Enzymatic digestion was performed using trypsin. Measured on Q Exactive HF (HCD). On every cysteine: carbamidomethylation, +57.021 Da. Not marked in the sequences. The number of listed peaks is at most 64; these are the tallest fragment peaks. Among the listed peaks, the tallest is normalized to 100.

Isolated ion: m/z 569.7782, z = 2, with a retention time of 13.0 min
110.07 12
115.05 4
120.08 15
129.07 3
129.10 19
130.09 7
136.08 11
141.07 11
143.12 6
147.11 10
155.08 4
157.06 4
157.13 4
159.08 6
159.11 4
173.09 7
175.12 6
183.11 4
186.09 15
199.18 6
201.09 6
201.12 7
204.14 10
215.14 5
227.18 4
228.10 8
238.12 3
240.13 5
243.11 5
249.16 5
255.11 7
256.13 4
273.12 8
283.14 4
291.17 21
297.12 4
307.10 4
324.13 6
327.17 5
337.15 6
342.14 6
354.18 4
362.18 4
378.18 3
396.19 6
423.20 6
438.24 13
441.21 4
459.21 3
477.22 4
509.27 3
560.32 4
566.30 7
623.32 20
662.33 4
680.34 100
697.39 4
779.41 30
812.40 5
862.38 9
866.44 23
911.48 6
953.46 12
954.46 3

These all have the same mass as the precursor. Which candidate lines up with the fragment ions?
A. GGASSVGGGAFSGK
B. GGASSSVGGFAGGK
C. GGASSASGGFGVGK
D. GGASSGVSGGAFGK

Choice A (GGASSVGGGAFSGK). Matched b and y fragment ions: 14 for A, 8 for B, 8 for C and 9 for D.

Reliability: 99%
Fragment annotation: y1 (147.11); y2 (204.14); y3 (291.17); y4 (438.24); y5 (509.27); y6 (566.30); y7 (623.32); y8 (680.34); y9 (779.41); y10 (866.44); y11 (953.46); b2 (115.05); b3 (186.09); b4 (273.12); y1-H2O (129.10); y1-NH3 (130.09); y8-H2O (662.33); b4-H2O (255.11); b5-H2O (342.14); b6-H2O (441.21); int GA (129.07); int AS-H2O (141.07); int AS (159.08); int GGGA (243.11); immonium F (120.08)